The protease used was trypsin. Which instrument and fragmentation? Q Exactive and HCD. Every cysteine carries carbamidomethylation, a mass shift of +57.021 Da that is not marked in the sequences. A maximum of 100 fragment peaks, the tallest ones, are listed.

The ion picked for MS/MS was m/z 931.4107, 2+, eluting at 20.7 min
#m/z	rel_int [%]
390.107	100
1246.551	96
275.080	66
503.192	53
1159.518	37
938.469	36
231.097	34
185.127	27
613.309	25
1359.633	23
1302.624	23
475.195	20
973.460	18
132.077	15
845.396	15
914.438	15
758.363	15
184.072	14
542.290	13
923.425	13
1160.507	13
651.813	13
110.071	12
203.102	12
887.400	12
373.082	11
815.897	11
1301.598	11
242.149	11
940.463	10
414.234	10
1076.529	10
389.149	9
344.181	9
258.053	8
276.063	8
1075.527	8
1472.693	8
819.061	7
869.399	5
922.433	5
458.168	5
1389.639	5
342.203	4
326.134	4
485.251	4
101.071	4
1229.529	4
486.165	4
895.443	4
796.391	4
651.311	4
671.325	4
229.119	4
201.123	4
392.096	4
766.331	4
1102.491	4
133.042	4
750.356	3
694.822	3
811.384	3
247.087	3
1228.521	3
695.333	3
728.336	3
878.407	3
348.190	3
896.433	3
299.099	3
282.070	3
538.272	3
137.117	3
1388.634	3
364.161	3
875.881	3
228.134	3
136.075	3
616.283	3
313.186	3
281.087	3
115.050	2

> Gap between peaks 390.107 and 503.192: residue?
Delta = 113.085; match: leucine or isoleucine (L/I) (residue mass 113.084).

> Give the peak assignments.
Imm-Q 101.071; Imm-C(cam) 133.042; y1 185.127; IS internal 201.123; DL internal 229.119; a2 247.087; b2-NH3 258.053; b2 275.080; CD internal 276.063; y2 313.186; DLI internal 342.203; b3-NH3 373.082; CDL internal 389.149; b3 390.107; y3 414.234; a4 475.195; b4-NH3 486.165; b4 503.192; y4 542.290; b5 616.283; y5 671.325; y6 758.363; y7 845.396; y8 973.460; y9 1102.491; y10 1159.518; y11-NH3 1229.529; y11 1246.551; y12 1359.633

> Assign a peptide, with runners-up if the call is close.
- NCDLISGEQSSEQTQR(+10.01) - secure

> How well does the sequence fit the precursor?
Calculation gives m/z 931.4146, hence an error of -4.2 ppm.

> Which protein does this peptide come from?
Zinc finger protein 770 (ZNF770, Q6IQ21), residues 368 to 383.

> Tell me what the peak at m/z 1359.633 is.
At m/z 1359.633: y12, corresponding to the last 12 residues (ISGEQSSEQTQR), charge 1+.

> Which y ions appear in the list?
y1, y2, y3, y4, y5, y6, y7, y8, y9, y10, y11 and y12.